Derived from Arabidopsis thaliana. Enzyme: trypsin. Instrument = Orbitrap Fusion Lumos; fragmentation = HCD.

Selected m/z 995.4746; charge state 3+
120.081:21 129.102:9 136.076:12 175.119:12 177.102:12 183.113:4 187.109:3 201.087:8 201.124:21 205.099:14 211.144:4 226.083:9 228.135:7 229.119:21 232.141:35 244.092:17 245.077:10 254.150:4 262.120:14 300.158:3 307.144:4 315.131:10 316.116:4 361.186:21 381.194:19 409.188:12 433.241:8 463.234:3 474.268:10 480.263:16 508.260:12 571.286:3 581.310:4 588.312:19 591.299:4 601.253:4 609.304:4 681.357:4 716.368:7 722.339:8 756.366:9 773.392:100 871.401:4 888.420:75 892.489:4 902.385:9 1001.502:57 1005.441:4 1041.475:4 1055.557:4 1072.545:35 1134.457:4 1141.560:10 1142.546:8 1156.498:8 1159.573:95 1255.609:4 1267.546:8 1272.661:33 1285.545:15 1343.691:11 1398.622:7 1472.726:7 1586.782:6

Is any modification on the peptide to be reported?
No, none.

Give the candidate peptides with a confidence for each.
GFGFVTMSDVDELNEAISALDGQNLEGR [confident]

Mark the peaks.
120.081: imm F; 175.119: y1; 177.102: a2; 183.113: int VT-H2O; 201.087: int EA; 201.124: int VT; 205.099: b2; 226.083: int NE-H2O; 228.135: int LN; 229.119: int LD; 232.141: y2; 244.092: int NE; 245.077: int DE; 262.120: b3; 300.158: int ALD; 315.131: int NEA; 361.186: y3; 381.194: a4; 409.188: b4; 474.268: y4; 480.263: a5; 508.260: b5; 571.286: y5-NH3; 581.310: a6; 588.312: y5; 591.299: b6-H2O; 609.304: b6; 716.368: y6; 722.339: b7-H2O; 756.366: y7-NH3; 773.392: y7; 871.401: y8-NH3; 888.420: y8; 1001.502: y9; 1041.475: b10; 1072.545: y10; 1141.560: y11-H2O; 1142.546: y11-NH3; 1156.498: b11; 1159.573: y11; 1267.546: b12-H2O; 1272.661: y12; 1285.545: b12; 1343.691: y13; 1398.622: b13; 1472.726: y14; 1586.782: y15

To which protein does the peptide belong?
31 kDa ribonucleoprotein, chloroplastic (CP31A, Q04836), residues 286 to 313; number of other genes with the same peptide: 3.